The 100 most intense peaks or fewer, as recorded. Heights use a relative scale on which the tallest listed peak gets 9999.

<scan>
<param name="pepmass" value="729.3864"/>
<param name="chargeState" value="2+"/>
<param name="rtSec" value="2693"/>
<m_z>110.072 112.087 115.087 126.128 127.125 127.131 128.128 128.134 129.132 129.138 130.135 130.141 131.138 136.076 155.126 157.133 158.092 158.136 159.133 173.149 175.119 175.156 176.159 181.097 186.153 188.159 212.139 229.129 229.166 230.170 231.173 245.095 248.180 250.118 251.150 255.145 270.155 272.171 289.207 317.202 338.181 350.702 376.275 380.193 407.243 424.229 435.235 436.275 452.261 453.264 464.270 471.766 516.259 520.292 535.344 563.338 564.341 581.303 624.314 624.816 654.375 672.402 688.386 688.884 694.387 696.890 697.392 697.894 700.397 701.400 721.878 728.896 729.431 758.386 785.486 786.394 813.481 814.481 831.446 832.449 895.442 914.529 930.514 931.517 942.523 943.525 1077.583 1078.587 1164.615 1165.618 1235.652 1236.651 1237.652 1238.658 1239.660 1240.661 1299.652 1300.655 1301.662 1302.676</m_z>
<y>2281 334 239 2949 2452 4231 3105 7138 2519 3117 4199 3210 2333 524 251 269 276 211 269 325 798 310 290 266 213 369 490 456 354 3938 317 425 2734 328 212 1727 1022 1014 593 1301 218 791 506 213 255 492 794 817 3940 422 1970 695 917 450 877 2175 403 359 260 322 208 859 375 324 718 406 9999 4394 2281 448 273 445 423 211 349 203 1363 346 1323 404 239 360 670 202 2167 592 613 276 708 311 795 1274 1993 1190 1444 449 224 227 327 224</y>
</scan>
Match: (tmt)-SFVHLEPM(ox)PR [near certain, 99%]
Modified residues: a TMT 6/10/11-plex tag on the N-terminus and oxidation on M8; Chemical formula: C63[13C]4H105N16[15N]O17S; Calculated mass: 1456.7700 Da; Bond coverage: 9 of 9; From protein: Alpha-2-macroglobulin (A2M, F6RI47); Residues: 457-466; Species: Equus caballus; Observed mass: 1456.758 Da
Fragment matches: 175.119 y1, 272.171 y2, 516.259 y4, 758.386 y6, 895.442 y7, 317.202 b1, 464.270 b2, 563.338 b3, 700.397 b4, 813.481 b5, 407.243 b5²⁺, 942.523 b6, 471.766 b6²⁺, 520.292 b7²⁺, 158.092 y1-NH3, 255.145 y2-NH3, 452.261 y4-CH4SO, 581.303 y5-CH4SO, 694.387 y6-CH4SO, 831.446 y7-CH4SO, 930.514 y8-CH4SO, 1077.583 y9-CH4SO, 289.207 a1, 436.275 a2, 535.344 a3, 672.402 a4, 785.486 a5, 914.529 a6, 697.392 precursor-CH4SO²⁺, 380.193 internal HLE, 110.072 imm H, 112.087 imm R-NH3, 230.170 cleaved tag, 126.128 tag reporter, 127.125 tag reporter, 127.131 tag reporter, 128.128 tag reporter, 128.134 tag reporter, 129.132 tag reporter, 129.138 tag reporter, 130.135 tag reporter, 130.141 tag reporter, 131.138 tag reporter, 231.173 cleaved tag isotope, 453.264 y4-CH4SO isotope, 564.341 b3 isotope, 697.894 precursor-CH4SO²⁺ isotope, 701.400 b4 isotope, 814.481 b5 isotope, 832.449 y7-CH4SO isotope, 931.517 y8-CH4SO isotope, 943.525 b6 isotope, 1078.587 y9-CH4SO isotope

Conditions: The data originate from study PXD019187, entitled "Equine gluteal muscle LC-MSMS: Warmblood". Biological source: Equus caballus. Sample details: strain: Warmblood; material: gluteus medius muscle; mixed groups: myofibrillar myopathy and control horses in one TMT10 set; extract: RIPA buffer protein extract, tryptic peptides. Digested with trypsin. Instrument | Q Exactive HF.